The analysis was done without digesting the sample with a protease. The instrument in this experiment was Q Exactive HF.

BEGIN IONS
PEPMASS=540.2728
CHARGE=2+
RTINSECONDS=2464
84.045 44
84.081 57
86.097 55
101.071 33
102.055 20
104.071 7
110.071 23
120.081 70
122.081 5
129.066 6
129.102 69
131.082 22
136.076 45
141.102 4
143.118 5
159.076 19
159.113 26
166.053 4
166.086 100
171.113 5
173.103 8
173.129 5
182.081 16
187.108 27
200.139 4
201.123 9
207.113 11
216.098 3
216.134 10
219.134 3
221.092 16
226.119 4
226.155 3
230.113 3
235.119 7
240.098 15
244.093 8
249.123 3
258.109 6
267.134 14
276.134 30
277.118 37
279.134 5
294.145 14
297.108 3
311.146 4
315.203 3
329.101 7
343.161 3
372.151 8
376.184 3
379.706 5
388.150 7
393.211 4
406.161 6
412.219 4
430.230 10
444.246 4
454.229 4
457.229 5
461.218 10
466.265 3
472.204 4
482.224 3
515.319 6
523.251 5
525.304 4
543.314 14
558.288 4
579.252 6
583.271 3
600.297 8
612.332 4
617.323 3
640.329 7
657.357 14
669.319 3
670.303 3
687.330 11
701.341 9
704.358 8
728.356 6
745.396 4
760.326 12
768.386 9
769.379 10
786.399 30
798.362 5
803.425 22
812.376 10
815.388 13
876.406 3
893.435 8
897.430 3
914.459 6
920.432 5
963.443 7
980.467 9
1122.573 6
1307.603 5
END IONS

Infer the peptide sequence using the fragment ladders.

The precursor ion (m/z 540.2728, charge 2+) has a neutral mass of 1078.531 Da.

y-ion series, C-terminus onward, starting at 19.018 (water plus a proton):
y1 166.086: +147.068 = F
y2 294.145: +128.059 = Q
y(n) 893.435: +599.290 = an unassigned stretch
y(n) 980.467: +87.032 = S
Last y -> MH+ (whole peptide): 99.07 = V

Beginning at a proton (1.007), read the b ions from the N-terminus:
b2 187.108: +186.101 = perhaps S + V (order unknown)
b3 315.203: +128.095 = K
b4 430.230: +115.027 = D
b5 543.314: +113.084 = L/I
b6 657.357: +114.043 = N
b7 786.399: +129.042 = E
b8 914.459: +128.060 = Q
Difference between MH+ less water and the last b ion: 147.07 = F

Matched to VSKDLNEQF, 1078.529 Da calc. These steps cannot tell L from I.

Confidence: 99%
Matched peaks:
84.045,Imm-E-H2O
84.081,Imm-K-NH3
86.097,Imm-L/I
101.071,Imm-Q
102.055,Imm-E
120.081,Imm-F
159.113,a2
166.086,y1
187.108,b2
276.134,y2-H2O
277.118,y2-NH3
294.145,y2
315.203,b3
343.161,internal DLN
372.151,internal NEQ
406.161,y3-NH3
412.219,b4-H2O
430.230,b4
444.246,internal SKDL
472.204,internal DLNE
482.224,y8-NH3^2
515.319,a5
525.304,b5-H2O
543.314,b5
640.329,b6-NH3
657.357,b6
768.386,b7-H2O
769.379,b7-NH3
786.399,b7
876.406,y7-NH3
893.435,y7
897.430,b8-NH3
914.459,b8
963.443,y8-NH3
980.467,y8